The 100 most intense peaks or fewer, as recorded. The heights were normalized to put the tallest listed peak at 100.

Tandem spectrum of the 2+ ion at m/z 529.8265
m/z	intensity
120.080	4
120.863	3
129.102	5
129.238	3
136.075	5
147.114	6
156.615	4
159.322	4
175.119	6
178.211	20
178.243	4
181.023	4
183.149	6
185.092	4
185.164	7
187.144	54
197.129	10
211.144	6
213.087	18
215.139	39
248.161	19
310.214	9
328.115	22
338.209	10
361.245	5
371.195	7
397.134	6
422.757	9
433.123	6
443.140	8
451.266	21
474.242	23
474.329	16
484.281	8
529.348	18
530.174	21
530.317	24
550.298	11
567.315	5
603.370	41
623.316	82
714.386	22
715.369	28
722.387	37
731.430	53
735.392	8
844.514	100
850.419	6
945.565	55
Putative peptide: LTLQELLTK (0.99)
PTMs: none | Elemental formula: C48H87N11O15 | Mass error: +0.1 ppm | Bonds covered: 8 of 8 | Observed mass: 1057.638 Da | Residues whose order the peaks leave open: none
Peak labels: 844.51 y7, 945.57 y8, 187.14 a2, 731.43 y6, 603.37 y5, 215.14 b2, 248.16 y2, 474.33 y4, 197.13 b2-H2O, 310.21 b3-H2O, 422.76 y7^2+, 371.20 int LQE, 147.11 y1, 129.10 y1-H2O, 361.25 y3, 567.32 b5-H2O

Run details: The study covers Spodoptera frugiperda and Trichoplusia ni. Conditions of this sample: strain: High Five; material: cells; extract: tryptic peptides, high pH reversed-phase prefractionated; method: MaxQuant Andromeda peak list, HCD FTMS. Digestion enzyme: trypsin. Multiply charged fragments may be listed at their singly charged m/z, since the data were charge-deconvoluted.